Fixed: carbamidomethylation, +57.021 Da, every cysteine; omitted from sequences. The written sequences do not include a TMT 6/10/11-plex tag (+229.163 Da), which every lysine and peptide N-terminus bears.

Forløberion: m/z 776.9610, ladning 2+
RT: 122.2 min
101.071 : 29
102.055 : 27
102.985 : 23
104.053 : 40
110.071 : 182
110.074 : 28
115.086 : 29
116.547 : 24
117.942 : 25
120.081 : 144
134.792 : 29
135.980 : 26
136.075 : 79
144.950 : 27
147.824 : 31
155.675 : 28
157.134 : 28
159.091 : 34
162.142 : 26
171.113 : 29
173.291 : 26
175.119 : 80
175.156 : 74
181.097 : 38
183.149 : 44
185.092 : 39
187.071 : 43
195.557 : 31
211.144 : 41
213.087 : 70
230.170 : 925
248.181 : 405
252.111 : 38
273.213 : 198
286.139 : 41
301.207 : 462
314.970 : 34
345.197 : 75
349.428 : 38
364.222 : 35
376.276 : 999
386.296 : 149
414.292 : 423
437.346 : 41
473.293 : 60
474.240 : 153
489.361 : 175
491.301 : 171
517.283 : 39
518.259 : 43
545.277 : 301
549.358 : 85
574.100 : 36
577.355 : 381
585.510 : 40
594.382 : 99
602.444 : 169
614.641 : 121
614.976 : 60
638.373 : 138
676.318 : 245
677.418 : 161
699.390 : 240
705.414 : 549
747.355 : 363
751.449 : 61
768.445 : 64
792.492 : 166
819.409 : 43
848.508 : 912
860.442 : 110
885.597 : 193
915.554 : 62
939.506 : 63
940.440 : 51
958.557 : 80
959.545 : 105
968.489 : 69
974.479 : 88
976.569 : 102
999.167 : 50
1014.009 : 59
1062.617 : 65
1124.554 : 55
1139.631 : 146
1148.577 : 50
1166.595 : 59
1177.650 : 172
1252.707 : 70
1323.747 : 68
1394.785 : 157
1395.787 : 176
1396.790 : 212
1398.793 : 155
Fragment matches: y1 at 376.276; y2 at 491.301; y3 at 638.373; y4 at 751.449; y5 at 848.508; y6 at 976.569; y7 at 1139.631; y8 at 1252.707; b1 at 301.207; b2 at 414.292; b3 at 577.355; b4 at 705.414; b6 at 915.554; b7 at 1062.617; b8 at 1177.650; y2-H2O at 473.293; y6-H2O at 958.557; y6-NH3 at 959.545; a1 at 273.213; a2 at 386.296; a3 at 549.358; a4 at 677.418; parent-NH3^2 at 768.445; int(PL-CO) at 183.149; int(PL) at 211.144; imm. Q at 101.071; imm. F at 120.081; imm. Y at 136.075; intact tag at 230.170
ID: ALYQPLFDK
Est. probability: 0.99
PTMs: only the fixed ones; Elemental formula: C69[13C]8H119N13[15N]2O18; Calculated mass: 1551.9067 Da; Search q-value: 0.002; From protein: Nucleosome assembly protein 1 like 4 (NAP1L4, A0ABI7W9H2); Location: 97-105; Protein's organism: Felis catus; Measured neutral mass: 1551.907 Da; Residues the ladder does not order: none

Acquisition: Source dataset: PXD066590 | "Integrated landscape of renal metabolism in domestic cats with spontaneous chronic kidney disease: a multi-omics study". The sample was obtained from Felis catus. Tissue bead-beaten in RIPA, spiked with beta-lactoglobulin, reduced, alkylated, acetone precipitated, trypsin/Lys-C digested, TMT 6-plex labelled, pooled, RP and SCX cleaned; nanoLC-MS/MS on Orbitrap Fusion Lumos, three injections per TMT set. The proteins had been digested by trypsin. Note that the instrument was Orbitrap Fusion Lumos.